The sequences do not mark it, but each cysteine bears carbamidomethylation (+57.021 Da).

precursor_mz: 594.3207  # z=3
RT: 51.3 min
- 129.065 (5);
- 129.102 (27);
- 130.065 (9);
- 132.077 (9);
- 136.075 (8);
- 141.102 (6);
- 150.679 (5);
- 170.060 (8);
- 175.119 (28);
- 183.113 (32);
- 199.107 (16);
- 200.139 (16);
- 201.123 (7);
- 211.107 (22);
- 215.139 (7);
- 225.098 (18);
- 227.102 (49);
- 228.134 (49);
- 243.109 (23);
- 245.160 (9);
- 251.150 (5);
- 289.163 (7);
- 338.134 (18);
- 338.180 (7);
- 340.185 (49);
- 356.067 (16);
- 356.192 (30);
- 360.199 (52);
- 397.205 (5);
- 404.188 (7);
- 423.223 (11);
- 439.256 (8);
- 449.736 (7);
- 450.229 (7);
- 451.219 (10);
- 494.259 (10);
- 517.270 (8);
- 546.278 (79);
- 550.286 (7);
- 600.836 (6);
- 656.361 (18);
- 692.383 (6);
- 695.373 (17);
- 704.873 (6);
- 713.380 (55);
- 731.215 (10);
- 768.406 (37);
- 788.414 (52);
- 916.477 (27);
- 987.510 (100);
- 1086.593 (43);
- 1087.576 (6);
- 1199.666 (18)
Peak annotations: y1 (175.12), internal PE-CO (199.11), a2 (200.14), b2-NH3 (211.11), internal PE (227.10), b2 (228.13), internal NQ (243.11), b3-H2O (338.18), internal PEL (340.19), b3 (356.19), y3 (360.20), internal PELV (439.26), y6-NH3²⁺ (450.23), y7²⁺ (494.26), y4 (546.28), b6 (695.37), y11-NH3²⁺ (704.87), y11²⁺ (713.38), y12-H2O²⁺ (768.41), y5 (788.41), y6 (916.48), y7 (987.51), y9 (1199.67)
Top candidate: LNQPELVAQK(+114.04)WGQR
Confidence in the match: high
Lower-ranked matches: n/a
Mods: a diglycine remnant of ubiquitin on K10 | Monoisotopic mass: 1779.9380 Da | Error: +1.3 ppm | Backbone bonds with an ion: 10 of 13 | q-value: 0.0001 | Protein match: GA-binding protein alpha chain (Gabpa, Q00422) | Position in protein: 350-363 | Taxon: Mus musculus

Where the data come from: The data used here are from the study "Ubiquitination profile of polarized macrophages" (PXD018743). The sample was taken from Mus musculus. Experimental condition: material: macrophages; treatment: lipopolysaccharide; extract: K-ε-GG ubiquitin remnant peptide enrichment. Proteins were proteolysed with trypsin. Mass spectrometer Q Exactive, fragmentation HCD.